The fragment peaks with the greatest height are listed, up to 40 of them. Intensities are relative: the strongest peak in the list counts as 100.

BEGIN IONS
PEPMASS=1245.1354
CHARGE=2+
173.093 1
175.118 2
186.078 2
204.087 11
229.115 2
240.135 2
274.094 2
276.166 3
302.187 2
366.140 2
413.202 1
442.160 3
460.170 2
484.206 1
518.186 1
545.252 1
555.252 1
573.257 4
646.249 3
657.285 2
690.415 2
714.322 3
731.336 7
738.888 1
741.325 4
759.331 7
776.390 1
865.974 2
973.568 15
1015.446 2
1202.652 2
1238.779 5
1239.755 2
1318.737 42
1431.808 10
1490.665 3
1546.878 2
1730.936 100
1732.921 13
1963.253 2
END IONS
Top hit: WSDEAGIPSDLPFTPSVSTIITR - 90%
Chemical formula: C112H173N27O37; Monoisotopic mass: 2488.2486 Da; Precursor error: +3.1 ppm; From protein: Uncharacterized protein isoform X1 (LOC100001114, A0AC58ISR3); Measured neutral mass: 2488.256 Da; Order taken from the database: W1-E4, A5-G6, P8-D10, P12-T14, P15-V17, S18-I21
Fragment assignments:
* 1730.94 = y16
* 1318.74 = y12
* 973.57 = y9
* 1431.81 = y13
* 759.33 = b7
* 731.34 = a7
* 741.33 = b7-18
* 646.25 = b6
* 276.17 = y2
* 175.12 = y1
* 865.97 = y16^2+
* 690.42 = y6
* 413.20 = int(IPSD)
* 518.19 = b4

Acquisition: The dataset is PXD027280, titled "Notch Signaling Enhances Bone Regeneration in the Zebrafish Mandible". Biological source: Danio rerio. Conditions of this sample: material: regenerating mandible tissue. The peptides come from proteins digested with trypsin. Acquisition instrument: Q Exactive HF. The software merged each recognised isotope cluster into one peak at charge 1.